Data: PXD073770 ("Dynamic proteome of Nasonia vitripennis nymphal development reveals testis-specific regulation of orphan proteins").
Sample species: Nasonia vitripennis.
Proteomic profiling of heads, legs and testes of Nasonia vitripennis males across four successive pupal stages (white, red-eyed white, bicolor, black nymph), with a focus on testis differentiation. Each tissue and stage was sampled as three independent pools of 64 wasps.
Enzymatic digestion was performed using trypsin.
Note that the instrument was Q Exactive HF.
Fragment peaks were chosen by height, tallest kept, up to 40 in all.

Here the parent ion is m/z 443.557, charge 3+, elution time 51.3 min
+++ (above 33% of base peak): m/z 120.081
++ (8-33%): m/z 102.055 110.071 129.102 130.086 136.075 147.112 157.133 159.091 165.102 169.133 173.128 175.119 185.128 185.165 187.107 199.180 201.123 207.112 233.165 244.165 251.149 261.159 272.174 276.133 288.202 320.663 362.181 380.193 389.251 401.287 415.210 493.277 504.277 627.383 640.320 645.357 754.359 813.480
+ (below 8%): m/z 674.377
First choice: FQWLNPQHMK
Est. probability: 0.99
Molecular formula: C62H89N17O14S | Matched intensity: 42% | Observed mass: 1327.649 Da
Fragment matches:
120.081	Imm-F
129.102	y1-H2O
110.071	Imm-H
147.112	y1
640.320	y5
159.091	Imm-W
276.133	b2
130.086	y1-NH3
754.359	y6
415.210	y3
320.663	y5++